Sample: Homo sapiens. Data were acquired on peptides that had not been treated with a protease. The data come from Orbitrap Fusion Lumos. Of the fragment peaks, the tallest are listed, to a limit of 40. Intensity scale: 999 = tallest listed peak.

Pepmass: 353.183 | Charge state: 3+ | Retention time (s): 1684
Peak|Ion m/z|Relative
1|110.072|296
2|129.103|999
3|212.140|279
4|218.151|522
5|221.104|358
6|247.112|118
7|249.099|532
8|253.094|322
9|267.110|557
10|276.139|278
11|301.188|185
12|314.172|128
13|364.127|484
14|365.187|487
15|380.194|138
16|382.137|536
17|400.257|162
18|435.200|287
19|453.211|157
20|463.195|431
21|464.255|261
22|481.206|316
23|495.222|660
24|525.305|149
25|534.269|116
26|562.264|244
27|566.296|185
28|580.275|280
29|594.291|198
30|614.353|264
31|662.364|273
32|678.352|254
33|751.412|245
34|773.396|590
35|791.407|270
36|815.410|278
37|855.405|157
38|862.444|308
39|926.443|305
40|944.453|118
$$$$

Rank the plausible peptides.
IEHDVVM[Oxidation]KA
Chance of being right: 0.99

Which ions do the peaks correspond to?
110.072 imm(H), 218.151 y2, 301.188 y3-CH4SO, 314.172 int. DVV, 364.127 int. EHD-H2O, 365.187 y3, 380.194 b3, 382.137 int. EHD, 400.257 y4-CH4SO, 464.255 y4, 481.206 int. EHDV, 495.222 b4, 566.296 a5, 594.291 b5, 614.353 y6-CH4SO, 678.352 y6, 751.412 y7-CH4SO, 815.410 y7, 926.443 y8-H2O, 944.453 y8

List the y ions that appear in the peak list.
y2, y3, y4, y6, y7 and y8.